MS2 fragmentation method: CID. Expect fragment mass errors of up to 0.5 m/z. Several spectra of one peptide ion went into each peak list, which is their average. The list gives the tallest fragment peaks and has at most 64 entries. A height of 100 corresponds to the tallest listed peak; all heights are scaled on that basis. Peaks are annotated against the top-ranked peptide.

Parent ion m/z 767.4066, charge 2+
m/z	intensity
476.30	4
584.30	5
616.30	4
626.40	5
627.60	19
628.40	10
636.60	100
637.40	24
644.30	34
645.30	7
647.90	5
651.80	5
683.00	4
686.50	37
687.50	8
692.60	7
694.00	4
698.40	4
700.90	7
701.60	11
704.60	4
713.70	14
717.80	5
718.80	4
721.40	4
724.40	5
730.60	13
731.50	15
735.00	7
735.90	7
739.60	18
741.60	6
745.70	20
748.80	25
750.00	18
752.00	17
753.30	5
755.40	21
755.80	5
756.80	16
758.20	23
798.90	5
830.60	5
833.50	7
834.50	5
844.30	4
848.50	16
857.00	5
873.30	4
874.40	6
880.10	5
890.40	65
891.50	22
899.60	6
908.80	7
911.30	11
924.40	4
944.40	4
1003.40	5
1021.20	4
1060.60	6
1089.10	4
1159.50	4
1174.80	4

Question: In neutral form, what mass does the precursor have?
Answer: In daltons, 1532.799, from (m/z − 1.00728) × 2.

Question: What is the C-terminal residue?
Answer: R = arginine.

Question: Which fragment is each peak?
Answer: [(476.30, "y4"), (686.50, "y6 +PI"), (833.50, "y7 +F"), (890.40, "y8 +G"), (1060.60, "y10 +GI"), (1174.80, "y11 +N"), (636.60, "y12++ +P"), (644.30, "b6"), (701.60, "b7 +G"), (848.50, "b8 +F"), (1159.50, "b11 +PIT"), (626.40, "b6-H2O"), (830.60, "b8-H2O"), (616.30, "a6"), (627.60, "y12-H2O++ or b6-NH3"), (645.30, "b6 M+1"), (687.50, "y6 M+1"), (891.50, "y8 M+1")]

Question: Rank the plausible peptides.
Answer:
- FDPNGIGFPITSLR (firm)

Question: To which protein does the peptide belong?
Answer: Serine/threonine-protein kinase ppk23 (ppk23, O60145), residues 107 to 120.